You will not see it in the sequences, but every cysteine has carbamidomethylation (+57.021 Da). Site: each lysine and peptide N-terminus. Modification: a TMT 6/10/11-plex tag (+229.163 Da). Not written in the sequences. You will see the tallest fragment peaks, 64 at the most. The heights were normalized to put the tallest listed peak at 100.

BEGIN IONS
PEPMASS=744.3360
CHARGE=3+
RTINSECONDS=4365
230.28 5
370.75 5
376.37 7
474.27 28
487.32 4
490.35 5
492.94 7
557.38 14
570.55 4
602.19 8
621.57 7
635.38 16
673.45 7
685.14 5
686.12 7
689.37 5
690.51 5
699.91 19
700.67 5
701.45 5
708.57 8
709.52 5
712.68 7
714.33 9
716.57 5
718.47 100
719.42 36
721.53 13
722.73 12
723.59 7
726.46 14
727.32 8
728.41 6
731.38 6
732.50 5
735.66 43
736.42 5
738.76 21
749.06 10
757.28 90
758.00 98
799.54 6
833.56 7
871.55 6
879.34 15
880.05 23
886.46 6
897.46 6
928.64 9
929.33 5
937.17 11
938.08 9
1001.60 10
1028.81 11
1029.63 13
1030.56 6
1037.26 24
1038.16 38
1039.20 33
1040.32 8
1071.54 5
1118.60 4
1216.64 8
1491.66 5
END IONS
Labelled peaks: 718.47 = y4 | 757.28 = b10++ | 719.42 = y4 iso1 | 474.27 = b2 | 738.76 = precursor-H2O+++ | 699.91 = b9++ | 879.34 = y12++ | 557.38 = y7++ | 937.17 = y13++ | 928.64 = b13++ | 833.56 = y5 | 376.37 = y1 | 686.12 = y9++ | 673.45 = a4 | 492.94 = y6++ | 871.55 = b12++ | 490.35 = y2 | 1118.60 = b7
First choice: EDLNCQEEEDPMNK with a sodium ion in place of a proton (+21.982 Da) (unlocalised)
Match confidence: fairly confident
Close rivals: none close
Protein: Eukaryotic translation initiation factor 3 subunit G (EIF3G, O75821); Observed mass: 2229.986 Da

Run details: The sample originates from Homo sapiens. Digestion of the proteins employed trypsin. Run on Orbitrap Fusion Lumos, fragmented with CID. Fragment m/z values are accurate only to about 0.5.